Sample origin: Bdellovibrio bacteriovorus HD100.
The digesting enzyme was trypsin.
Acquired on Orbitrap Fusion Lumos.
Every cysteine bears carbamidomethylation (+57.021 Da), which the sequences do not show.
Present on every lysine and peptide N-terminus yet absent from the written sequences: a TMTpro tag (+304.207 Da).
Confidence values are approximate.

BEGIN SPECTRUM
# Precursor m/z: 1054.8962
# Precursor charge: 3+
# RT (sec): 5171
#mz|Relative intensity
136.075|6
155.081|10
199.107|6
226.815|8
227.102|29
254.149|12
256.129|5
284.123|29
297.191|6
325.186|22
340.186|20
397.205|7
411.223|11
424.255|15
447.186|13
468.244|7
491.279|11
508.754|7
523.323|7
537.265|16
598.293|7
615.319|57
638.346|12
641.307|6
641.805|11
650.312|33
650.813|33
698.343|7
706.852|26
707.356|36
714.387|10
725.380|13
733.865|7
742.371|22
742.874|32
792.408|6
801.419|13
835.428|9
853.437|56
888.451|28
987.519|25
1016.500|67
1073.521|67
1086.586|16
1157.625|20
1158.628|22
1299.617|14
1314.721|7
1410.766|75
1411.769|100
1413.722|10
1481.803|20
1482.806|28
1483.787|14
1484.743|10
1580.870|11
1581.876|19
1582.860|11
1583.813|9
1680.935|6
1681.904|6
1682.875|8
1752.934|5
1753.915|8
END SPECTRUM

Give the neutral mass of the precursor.
By the relation M = (m/z − 1.00728) × 3, M is 3161.667 Da.

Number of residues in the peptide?
29 residues long.

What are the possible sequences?
ADFSQYGPELAVVAPGVAVVSSVPQGTGR
How sure: 99%
Other possibilities: n/a

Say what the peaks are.
136.08 (imm. Y) | 155.08 (internal GP) | 199.11 (internal PE-CO) | 227.10 (internal PE) | 254.15 (internal PGV) | 284.12 (internal GPE) | 325.19 (internal VPQ) | 340.19 (internal PEL) | 397.21 (internal GPEL) | 411.22 (internal PELA) | 424.26 (internal PGVAV) | 447.19 (internal YGPE) | 491.28 (b2) | 523.32 (internal PGVAVV) | 598.29 (y6-NH3) | 615.32 (y6) | 638.35 (b3) | 714.39 (y7) | 725.38 (b4) | 801.42 (y8) | 835.43 (b5-H2O) | 853.44 (b5) | 888.45 (y9) | 987.52 (y10) | 1016.50 (b6) | 1073.52 (b7) | 1086.59 (y11) | 1157.63 (y12) | 1158.63 (y12 isotope) | 1299.62 (b9) | 1410.77 (y15) | 1411.77 (y15 isotope) | 1481.80 (y16) | 1482.81 (y16 isotope) | 1580.87 (y17) | 1581.88 (y17 isotope)

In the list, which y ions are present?
y6, y7, y8, y9, y10, y11, y12, y15, y16 and y17.

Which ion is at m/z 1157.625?
The annotation at m/z 1157.625 is y12, which stands for the last 12 residues (AVVSSVPQGTGR), charge 1+.

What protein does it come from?
Serine protease, subtilase family (Bd2269, Q6MKV8), residues 316 to 344.